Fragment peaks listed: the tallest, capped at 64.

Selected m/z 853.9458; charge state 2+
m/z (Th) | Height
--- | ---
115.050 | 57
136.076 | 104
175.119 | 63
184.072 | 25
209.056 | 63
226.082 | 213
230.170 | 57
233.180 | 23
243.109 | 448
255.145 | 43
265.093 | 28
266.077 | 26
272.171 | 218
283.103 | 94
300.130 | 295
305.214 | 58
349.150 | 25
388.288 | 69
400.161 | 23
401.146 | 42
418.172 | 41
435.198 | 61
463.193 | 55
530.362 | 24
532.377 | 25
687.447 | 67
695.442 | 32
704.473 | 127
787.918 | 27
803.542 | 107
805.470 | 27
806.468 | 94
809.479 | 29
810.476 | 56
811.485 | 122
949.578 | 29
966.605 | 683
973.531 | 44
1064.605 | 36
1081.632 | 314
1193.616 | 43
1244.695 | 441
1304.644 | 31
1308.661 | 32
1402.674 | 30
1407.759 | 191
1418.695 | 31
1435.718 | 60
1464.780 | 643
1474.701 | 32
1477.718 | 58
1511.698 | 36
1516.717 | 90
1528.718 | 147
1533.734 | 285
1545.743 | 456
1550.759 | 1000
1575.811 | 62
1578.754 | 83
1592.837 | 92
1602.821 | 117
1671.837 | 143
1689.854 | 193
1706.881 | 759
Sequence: NQGYYDYVK[TMTpro]PR, confident
Theoretical neutral mass: 1705.8749 Da; Error: +1.3 ppm; Cleavages seen: 10 of 10; Protein match: 2-oxoglutarate dehydrogenase complex component E1 (OGDH, A0A9F2NUW0); Position in protein: 974-984; Measured neutral mass: 1705.877 Da
Peak annotations:
ion	m/z
immonium Y	136.076
y1	175.119
b2-NH3	226.082
b2	243.109
y2-NH3	255.145
y2	272.171
b3-NH3	283.103
b3	300.130
cleaved tag	305.214
int QGY	349.150
a4	435.198
b4	463.193
int K[TMTpro]P	530.362
int VK[TMTpro]	532.377
y3-NH3	687.447
int YVK[TMTpro]	695.442
y3	704.473
y10-H2O++	787.918
y4	803.542
y5-NH3	949.578
y5	966.605
y6-NH3	1064.605
y6	1081.632
y7	1244.695
y8	1407.759
b9-NH3	1418.695
b9	1435.718
y9	1464.780
y10-NH3	1575.811
y10	1592.837
parent	1706.881

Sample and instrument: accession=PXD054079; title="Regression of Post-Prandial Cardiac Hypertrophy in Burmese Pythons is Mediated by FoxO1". The material is from Python bivittatus. Recorded for this sample: material: heart ventricle tissue; mixed: pooled feeding timepoints (TMT multiplex). The proteins underwent trypsin digestion. These spectra were measured on Q Exactive HF-X. Fragment peaks have been charge-reduced to 1+ wherever their charge could be determined.